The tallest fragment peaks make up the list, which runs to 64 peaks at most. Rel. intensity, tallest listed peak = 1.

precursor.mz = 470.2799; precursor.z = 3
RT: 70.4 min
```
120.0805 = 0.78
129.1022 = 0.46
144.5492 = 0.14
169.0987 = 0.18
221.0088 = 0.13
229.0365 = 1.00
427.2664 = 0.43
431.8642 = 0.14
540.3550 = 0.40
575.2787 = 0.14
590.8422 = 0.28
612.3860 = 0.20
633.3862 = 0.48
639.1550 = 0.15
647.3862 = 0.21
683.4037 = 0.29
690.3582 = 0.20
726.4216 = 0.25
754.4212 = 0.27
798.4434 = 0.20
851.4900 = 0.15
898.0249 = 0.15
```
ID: KGAVAIADAIRGGLP
Reliability: 99%
Lower-ranked matches: none
PTMs: none | Molecular formula: C62H109N19O18 | Calculated monoisotopic mass: 1407.8198 Da | From protein: Ran GTPase-activating protein 1 (RANGAP1, P46060) | Position in protein: 279-293 | Organism: Homo sapiens | Precursor neutral mass: 1407.818 Da | Residues whose order the peaks leave open: K1-A5, I10-G13
Peaks accounted for: {"y(6)": 612.3860, "y(8)": 798.4434, "b(5)": 427.2664, "b(6)": 540.3550, "b(8)": 726.4216, "b(13)++": 590.8422, "b(14)++": 647.3862, "y(9)-H2O": 851.4900, "b(2)-NH3": 169.0987, "b(3)-H2O++": 120.0805}

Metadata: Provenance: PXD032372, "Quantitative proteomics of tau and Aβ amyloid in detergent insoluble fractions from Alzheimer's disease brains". This one is from Homo sapiens. Recorded for this sample: material: frontal cortex; clinical group: Alzheimer's disease. Enzymatic digestion was performed using Lys-N. Run on Orbitrap Eclipse, fragmented with HCD.